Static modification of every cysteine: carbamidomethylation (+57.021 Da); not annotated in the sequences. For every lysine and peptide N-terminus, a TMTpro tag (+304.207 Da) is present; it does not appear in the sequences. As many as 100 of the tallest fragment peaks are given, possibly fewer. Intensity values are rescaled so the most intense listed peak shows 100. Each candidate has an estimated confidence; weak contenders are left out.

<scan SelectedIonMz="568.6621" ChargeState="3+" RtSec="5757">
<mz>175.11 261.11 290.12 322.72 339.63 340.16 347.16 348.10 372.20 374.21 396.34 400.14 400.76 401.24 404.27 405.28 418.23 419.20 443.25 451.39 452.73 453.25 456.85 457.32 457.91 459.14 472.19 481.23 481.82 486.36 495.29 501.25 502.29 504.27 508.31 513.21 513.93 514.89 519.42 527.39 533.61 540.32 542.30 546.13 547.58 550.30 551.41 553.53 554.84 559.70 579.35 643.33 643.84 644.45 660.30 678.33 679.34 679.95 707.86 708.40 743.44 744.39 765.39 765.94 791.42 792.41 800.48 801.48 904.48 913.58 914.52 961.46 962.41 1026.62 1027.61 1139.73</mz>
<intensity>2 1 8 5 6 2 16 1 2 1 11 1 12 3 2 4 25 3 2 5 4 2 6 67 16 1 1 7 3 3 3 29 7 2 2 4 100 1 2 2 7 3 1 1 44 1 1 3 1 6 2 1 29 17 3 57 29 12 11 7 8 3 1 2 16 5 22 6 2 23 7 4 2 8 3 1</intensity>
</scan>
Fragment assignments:
175.11 y_1 +R
290.12 y_2 +D
347.16 y_3 +G
418.23 y_4 +A
678.33 y_6 +LM[Oxidation]
339.63 y_6++
791.42 y_7 +L
396.34 y_7++
904.48 y_8 +L
452.73 y_8++
961.46 y_9 +G
481.23 y_9++
644.45 b_3 +ELP
743.44 b_4 +V
800.48 b_5 +G
400.76 b_5++
913.58 b_6 +L
457.32 b_6++
1026.62 b_7 +L
513.93 b_7++
643.84 b_9++ +LM[Oxidation]
707.86 b_11++ +AG
660.30 y_6-H2O
419.20 y_4 isotope
679.34 y_6 isotope
744.39 b_4 isotope
792.41 y_7 isotope
801.48 b_5 isotope
914.52 b_6 isotope
962.41 y_9 isotope
1027.61 b_7 isotope
Ranked matches: {"ELPVGLLLM[Oxidation]AGDR": "secure"}
Modifications: oxidation on M9; Formula: C69[13C]7H131N17[15N]2O22S; Theoretical neutral mass: 1702.9612 Da; Mass error: +1.9 ppm; Explained intensity: 71%; Protein match: N-carbamoylputrescine amidase (KY5_6137c, A0A291QI86); Residues: 419-431; Observed mass: 1702.964 Da; Residues the ladder does not order: E1-P3, L8-M9

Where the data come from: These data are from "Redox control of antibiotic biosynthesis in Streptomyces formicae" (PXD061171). The sample analysed here came from Streptomyces formicae. Proteins were digested with trypsin. Fragmentation: CID; instrument: Orbitrap Eclipse. Fragment tolerance: 0.5 m/z.